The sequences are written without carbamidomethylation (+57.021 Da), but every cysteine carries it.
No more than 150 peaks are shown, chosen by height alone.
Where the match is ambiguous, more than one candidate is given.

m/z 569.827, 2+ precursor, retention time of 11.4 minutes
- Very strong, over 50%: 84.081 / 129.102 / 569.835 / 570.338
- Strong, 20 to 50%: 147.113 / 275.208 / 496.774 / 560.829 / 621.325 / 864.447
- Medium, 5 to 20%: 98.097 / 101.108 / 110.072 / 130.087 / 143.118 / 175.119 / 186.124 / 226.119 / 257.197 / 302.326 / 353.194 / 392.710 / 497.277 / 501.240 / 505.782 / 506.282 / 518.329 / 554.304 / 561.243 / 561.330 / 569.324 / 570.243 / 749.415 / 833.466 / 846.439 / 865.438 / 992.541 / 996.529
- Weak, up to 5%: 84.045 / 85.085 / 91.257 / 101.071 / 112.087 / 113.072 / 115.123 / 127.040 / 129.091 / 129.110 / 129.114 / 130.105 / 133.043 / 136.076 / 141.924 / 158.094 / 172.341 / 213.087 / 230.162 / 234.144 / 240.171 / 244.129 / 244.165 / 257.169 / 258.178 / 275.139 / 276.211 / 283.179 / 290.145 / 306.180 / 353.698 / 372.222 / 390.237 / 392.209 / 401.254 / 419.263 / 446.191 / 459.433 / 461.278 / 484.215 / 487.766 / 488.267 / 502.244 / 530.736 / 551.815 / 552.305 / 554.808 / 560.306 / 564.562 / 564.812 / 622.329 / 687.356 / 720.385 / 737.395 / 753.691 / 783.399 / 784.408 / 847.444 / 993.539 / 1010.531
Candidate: (pyro)-QDLAPIKDKK
Estimated probability: 0.90
Other possibilities: n/a
Modified residues: cyclisation to pyroglutamate on the N-terminus; Formula: C51H87N13O16; Calculated mass: 1137.6394 Da; Bond coverage: 4 of 9; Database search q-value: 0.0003; Neutral mass: 1137.639 Da
Peak identities: 84.05: a1 | 84.08: imm K-NH3 | 85.09: imm K-NH3 iso1 | 101.07: imm Q | 101.11: imm K | 129.10: y1-H2O | 130.09: y1-NH3 | 147.11: y1 | 257.20: y2-H2O | 258.18: y2-NH3 | 275.21: y2 | 276.21: y2 iso1 | 372.22: y3-H2O | 390.24: y3 | 487.77: b9-H2O++ | 488.27: b9-H2O++ iso1 | 496.77: b9++ | 497.28: b9++ iso1 | 518.33: y4 | 621.33: b6 | 622.33: b6 iso1 | 749.42: b7 | 846.44: b8-H2O | 847.44: b8-H2O iso1 | 864.45: b8 | 992.54: b9 | 993.54: b9 iso1

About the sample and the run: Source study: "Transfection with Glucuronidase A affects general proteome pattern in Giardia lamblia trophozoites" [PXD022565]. This sample is of Giardia duodenalis assemblage B origin. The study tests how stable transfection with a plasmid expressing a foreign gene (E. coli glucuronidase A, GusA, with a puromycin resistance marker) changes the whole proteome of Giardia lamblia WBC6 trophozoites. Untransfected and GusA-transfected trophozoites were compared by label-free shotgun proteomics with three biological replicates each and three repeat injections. Recorded for this sample: strain: WBC6; material: trophozoites; genotype: wild type (untransfected); medium: modified TYI-S-33. Cleavage enzyme: trypsin. Tandem mass spectra were obtained on Q Exactive HF by means of HCD fragmentation.